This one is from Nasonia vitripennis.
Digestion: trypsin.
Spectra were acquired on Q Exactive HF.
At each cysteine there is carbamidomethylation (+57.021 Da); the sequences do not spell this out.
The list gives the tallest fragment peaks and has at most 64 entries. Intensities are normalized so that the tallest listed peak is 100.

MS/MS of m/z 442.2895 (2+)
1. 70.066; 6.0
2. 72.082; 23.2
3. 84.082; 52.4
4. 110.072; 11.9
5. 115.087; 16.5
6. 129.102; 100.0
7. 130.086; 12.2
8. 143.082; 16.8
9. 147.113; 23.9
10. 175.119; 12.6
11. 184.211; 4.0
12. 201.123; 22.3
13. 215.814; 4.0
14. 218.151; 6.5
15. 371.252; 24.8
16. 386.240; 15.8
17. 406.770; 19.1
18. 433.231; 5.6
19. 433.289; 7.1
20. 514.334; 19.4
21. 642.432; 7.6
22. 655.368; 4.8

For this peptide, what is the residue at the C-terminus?
Lysine, i.e. K.

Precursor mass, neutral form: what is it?
A neutral mass of 882.564 Da follows from (m/z − 1.00728) × 2.

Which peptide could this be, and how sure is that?
AAVKKPAAK - 0.99

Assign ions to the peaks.
70.066	imm. P
72.082	imm. V
84.082	imm. K-17
115.087	a(2)
129.102	y(1)-18
130.086	y(1)-17
143.082	b(2)
147.113	y(1)
201.123	y(2)-17
218.151	y(2)
371.252	y(7)^2
386.240	y(4)
406.770	y(8)^2
433.289	precursor-18^2
514.334	y(5)
642.432	y(6)